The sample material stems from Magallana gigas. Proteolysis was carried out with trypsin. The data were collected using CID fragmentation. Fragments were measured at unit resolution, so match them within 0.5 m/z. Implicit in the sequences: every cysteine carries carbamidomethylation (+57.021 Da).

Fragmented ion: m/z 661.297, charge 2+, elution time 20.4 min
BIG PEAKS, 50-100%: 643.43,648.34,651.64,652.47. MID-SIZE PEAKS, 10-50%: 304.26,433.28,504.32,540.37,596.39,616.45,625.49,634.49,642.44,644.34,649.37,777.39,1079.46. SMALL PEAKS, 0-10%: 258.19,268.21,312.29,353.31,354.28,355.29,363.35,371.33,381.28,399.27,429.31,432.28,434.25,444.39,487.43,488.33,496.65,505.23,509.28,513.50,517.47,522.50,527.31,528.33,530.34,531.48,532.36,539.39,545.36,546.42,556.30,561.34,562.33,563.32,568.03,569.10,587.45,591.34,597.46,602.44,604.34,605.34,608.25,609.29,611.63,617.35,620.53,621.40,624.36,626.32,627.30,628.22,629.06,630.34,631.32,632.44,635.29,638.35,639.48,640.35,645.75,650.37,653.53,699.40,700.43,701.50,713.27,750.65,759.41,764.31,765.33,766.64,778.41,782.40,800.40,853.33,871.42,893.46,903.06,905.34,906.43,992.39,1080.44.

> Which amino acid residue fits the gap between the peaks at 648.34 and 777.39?
Difference 129.05, in line with glutamate (E) (residue mass 129.04).

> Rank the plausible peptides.
ELSSQEGSAEER (confidence 99%)

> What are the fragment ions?
y2: 304.26
b3-H2O: 312.29
b4-H2O: 399.27
y3: 433.28
y3 M+1: 434.25
y4: 504.32
y4 M+1: 505.23
b5-H2O: 527.31
y10++: 540.37
b5: 545.36
y5: 591.34
y6-H2O: 630.34
y6: 648.34
y6 M+1: 649.37
y7-H2O: 759.41
y7: 777.39
y7 M+1: 778.41
b8-H2O: 800.40
b9-H2O: 871.42
y8: 905.34
y8 M+1: 906.43
y9: 992.39
y10: 1079.46
y10 M+1: 1080.44

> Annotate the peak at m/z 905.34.
Ion: y8. m/z: 905.34. Corresponds to the last 8 residues (QEGSAEER), charge 1+.

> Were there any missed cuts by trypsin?
None were missed.

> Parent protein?
Lysophospholipid acyltransferase 7 (A0A8W8JFF0), residues 128 to 139 (not unique: other genes encoding it, 5).